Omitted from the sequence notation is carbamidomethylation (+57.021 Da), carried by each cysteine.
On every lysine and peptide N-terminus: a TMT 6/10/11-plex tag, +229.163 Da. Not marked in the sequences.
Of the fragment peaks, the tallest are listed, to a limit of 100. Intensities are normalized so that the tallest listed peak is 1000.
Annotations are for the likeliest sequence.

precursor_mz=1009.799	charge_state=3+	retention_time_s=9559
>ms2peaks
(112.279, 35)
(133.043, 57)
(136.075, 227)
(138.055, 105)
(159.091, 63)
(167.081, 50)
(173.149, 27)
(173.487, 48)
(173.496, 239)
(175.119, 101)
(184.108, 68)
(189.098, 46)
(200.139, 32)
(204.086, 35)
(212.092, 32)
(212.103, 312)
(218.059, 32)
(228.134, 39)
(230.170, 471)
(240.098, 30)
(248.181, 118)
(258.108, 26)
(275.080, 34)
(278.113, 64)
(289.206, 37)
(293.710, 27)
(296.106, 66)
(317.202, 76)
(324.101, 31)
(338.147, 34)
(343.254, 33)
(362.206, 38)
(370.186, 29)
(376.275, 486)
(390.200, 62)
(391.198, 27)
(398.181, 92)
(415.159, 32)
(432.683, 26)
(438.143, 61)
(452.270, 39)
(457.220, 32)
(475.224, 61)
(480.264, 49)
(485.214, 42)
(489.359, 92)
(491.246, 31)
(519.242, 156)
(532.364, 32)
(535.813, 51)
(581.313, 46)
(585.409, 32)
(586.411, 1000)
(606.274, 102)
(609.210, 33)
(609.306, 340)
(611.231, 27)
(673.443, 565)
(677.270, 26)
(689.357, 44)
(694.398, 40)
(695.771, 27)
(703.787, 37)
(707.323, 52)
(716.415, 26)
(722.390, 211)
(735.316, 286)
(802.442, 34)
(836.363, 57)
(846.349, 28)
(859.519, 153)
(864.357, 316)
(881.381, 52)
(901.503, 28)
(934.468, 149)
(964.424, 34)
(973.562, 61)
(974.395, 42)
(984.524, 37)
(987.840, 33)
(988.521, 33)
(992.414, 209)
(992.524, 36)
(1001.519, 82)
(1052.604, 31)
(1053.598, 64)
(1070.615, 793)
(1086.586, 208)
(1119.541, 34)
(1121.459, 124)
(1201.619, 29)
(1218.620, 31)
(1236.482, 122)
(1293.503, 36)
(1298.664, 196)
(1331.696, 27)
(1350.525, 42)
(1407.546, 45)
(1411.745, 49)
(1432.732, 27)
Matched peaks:
| m/z | ion |
|---|---|
| 376.275 | y1 |
| 489.359 | y2 |
| 586.411 | y3 |
| 293.710 | y3²⁺ |
| 673.443 | y4 |
| 859.519 | y5 |
| 973.562 | y6 |
| 1070.615 | y7 |
| 535.813 | y7²⁺ |
| 390.200 | b1 |
| 519.242 | b2 |
| 606.274 | b3 |
| 735.316 | b4 |
| 864.357 | b5 |
| 992.414 | b6 |
| 1121.459 | b7 |
| 1236.482 | b8 |
| 1293.503 | b9 |
| 1350.525 | b10 |
| 1407.546 | b11 |
| 1052.604 | y7-H2O |
| 1053.598 | y7-NH3 |
| 722.390 | y10-NH3²⁺ |
| 846.349 | b5-H2O |
| 974.395 | b6-H2O |
| 362.206 | a1 |
| 491.246 | a2 |
| 707.323 | a4 |
| 836.363 | a5 |
| 964.424 | a6 |
| 184.108 | internal-PN-CO |
| 200.139 | internal-NI-CO |
| 212.103 | internal-PN |
| 218.059 | internal-GC |
| 228.134 | internal-NI |
| 240.098 | internal-EQ-H2O |
| 258.108 | internal-EQ |
| 275.080 | internal-GGC |
| 278.113 | internal-YN |
| 296.106 | internal-CY-CO |
| 324.101 | internal-CY |
| 391.198 | internal-YNI |
| 398.181 | internal-PNW |
| 438.143 | internal-CYN |
| 485.214 | internal-PNWS |
| 133.043 | Imm-C(cam) |
| 136.075 | Imm-Y |
| 159.091 | Imm-W |
| 230.170 | cleaved tag |
Suggested sequence: CESEEQEDGGGCYNIPNWSPLK
Estimated probability: 0.99
Mods: only the fixed ones; Chemical formula: C123[13C]8H197N31[15N]2O45S2; Calculated mass: 3026.3792 Da; Share of listed intensity explained: 70%; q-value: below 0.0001; Stretches of unproven order: C12-I15

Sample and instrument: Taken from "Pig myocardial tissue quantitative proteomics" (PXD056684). Organism: Sus scrofa domesticus. Conditions of this sample: strain: Large White; material: myocardial tissue. Peptides were produced with trypsin as the protease. Spectra were recorded on Orbitrap Fusion using HCD fragmentation.